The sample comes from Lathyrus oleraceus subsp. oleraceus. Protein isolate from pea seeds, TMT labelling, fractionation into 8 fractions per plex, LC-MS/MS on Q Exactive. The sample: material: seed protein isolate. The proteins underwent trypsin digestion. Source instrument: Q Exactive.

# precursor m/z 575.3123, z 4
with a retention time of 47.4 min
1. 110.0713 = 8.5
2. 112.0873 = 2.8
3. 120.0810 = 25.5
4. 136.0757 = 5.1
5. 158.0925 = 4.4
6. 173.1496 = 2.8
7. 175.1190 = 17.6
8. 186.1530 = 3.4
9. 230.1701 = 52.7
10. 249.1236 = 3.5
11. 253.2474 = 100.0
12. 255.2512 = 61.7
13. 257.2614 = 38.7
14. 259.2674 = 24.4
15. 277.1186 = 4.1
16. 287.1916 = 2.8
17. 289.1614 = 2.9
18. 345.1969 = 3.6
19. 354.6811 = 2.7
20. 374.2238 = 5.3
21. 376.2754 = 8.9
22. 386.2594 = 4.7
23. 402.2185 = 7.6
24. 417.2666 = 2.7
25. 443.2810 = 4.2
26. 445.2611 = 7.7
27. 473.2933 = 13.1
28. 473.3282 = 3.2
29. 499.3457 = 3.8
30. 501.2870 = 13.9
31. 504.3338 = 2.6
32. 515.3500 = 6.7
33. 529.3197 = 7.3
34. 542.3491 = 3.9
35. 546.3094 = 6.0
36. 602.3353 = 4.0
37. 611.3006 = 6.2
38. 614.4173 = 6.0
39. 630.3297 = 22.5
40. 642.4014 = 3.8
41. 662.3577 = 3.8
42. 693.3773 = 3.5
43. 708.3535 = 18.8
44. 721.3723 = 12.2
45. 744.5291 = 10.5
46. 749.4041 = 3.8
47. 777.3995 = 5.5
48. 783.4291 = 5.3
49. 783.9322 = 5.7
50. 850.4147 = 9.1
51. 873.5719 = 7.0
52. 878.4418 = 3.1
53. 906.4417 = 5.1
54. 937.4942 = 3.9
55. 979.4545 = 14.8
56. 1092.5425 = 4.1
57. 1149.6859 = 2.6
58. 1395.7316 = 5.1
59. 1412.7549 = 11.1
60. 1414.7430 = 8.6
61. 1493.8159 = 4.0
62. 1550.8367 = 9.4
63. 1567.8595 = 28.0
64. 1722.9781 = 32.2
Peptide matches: {"[TMT6plex]-DGVEFEVDK[TMT6plex]IPGAGHGGR": "99%"}
Modified residues: a TMT 6/10/11-plex tag on the N-terminus and a TMT 6/10/11-plex tag on K9
Formula: C95[13C]8H162N26[15N]2O31
Error: +1.3 ppm
Source protein: Uncharacterized protein (KIW84_043309, A0A9D4XI02)
Species: Pisum sativum
Order taken from the database: V7-I10, G12-H15
Assigned peaks: 110.0713 -> immonium H; 112.0873 -> immonium R-NH3; 120.0810 -> immonium F; 158.0925 -> y1-NH3; 175.1190 -> y1; 230.1701 -> whole tag; 289.1614 -> y3; 345.1969 -> b1; 354.6811 -> y8++; 374.2238 -> a2; 402.2185 -> b2; 473.2933 -> a3; 501.2870 -> b3; 602.3353 -> a4; 611.3006 -> y7; 630.3297 -> b4; 708.3535 -> y8; 749.4041 -> a5; 777.3995 -> b5; 878.4418 -> a6; 906.4417 -> b6